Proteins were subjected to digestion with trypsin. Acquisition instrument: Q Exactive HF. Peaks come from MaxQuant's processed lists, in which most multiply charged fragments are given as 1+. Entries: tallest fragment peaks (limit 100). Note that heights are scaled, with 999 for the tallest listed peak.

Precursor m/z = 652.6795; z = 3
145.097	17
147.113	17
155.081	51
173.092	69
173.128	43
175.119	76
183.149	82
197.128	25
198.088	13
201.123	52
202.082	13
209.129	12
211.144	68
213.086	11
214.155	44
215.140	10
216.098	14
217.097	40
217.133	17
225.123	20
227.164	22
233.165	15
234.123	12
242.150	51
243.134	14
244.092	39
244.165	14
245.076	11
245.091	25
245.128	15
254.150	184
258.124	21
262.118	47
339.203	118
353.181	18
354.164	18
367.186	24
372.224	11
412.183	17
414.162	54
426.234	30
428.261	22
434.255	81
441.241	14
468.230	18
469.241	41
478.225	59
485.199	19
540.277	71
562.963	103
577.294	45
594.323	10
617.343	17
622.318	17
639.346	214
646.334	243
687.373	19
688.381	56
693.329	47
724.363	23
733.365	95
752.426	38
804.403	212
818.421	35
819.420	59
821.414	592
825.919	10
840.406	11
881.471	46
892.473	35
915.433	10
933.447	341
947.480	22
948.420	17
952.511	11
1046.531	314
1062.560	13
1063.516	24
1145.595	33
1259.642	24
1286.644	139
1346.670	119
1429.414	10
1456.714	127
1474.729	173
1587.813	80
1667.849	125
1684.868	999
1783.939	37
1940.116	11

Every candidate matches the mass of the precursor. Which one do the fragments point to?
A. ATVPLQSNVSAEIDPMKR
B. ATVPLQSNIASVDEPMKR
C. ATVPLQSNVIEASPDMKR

The answer is C, ATVPLQSNVIEASPDMKR.

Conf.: confident
Fragment matches:
  145.10 a2
  155.08 b2-H2O
  173.09 b2
  173.13 TV-CO internal
  175.12 y1
  183.15 PL-CO internal
  197.13 VP internal
  198.09 QS-H2O internal
  201.12 TV internal
  202.08 SN internal
  211.14 PL internal
  213.09 PD internal
  214.16 LQ-CO internal
  215.14 IE-CO internal
  216.10 QS internal
  225.12 IE-H2O internal
  242.15 LQ internal
  243.13 IE internal
  244.17 a3
  254.15 b3-H2O
  339.20 PLQ internal
  367.19 y6++
  426.23 PLQS internal
  434.26 y3
  540.28 PLQSN internal
  639.35 PLQSNV internal
  646.33 y5
  733.37 y6
  804.40 y7
  892.47 y16++
  915.43 y8-H2O
  933.45 y8
  1046.53 y9
  1145.60 y10
  1259.64 y11
  1346.67 y12
  1456.71 y13-H2O
  1474.73 y13
  1587.81 y14
  1667.85 y15-NH3
  1684.87 y15
  1783.94 y16